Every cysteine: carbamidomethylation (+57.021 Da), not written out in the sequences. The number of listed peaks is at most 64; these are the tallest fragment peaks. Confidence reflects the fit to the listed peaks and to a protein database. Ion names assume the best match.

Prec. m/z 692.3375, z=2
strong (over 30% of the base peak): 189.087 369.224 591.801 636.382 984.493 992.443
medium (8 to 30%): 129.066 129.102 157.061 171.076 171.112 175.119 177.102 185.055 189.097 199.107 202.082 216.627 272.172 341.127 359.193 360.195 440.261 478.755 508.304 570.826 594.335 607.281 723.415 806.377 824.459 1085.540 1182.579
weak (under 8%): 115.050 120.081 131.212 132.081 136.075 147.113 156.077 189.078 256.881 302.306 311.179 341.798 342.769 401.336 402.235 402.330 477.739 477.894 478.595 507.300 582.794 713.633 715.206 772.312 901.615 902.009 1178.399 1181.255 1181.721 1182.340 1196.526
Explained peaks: 175.119 = y1 | 272.172 = y2 | 369.224 = y3 | 440.261 = y4 | 636.382 = y6 | 723.415 = y7 | 824.459 = y8 | 984.493 = y9 | 1085.540 = y10 | 591.801 = y11(2+) | 202.082 = b2 | 582.794 = y11-H2O(2+) | 185.055 = b2-NH3
Proposed sequence: SNPTCTSPVAPPR
Confidence: 0.99
Monoisotopic mass: 1382.6612 Da
Error: -0.6 ppm
Bond coverage: 10 of 12
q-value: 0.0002
From protein: Rossmann-like alpha/beta/alpha sandwich fold (A0A0F7SJL6)
Organism: Phaffia rhodozyma
Observed mass: 1382.660 Da

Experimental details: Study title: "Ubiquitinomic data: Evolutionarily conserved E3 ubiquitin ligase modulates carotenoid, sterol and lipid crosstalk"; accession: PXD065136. The sample material stems from Phaffia rhodozyma. Sample details: strain: CBS 6938; genotype: wild type; material: cells; time: 12 h culture; extract: K-ε-GG ubiquitin remnant peptide enrichment. Proteins were subjected to digestion with trypsin. Fragmentation was carried out by HCD, with Q Exactive HF-X as the instrument.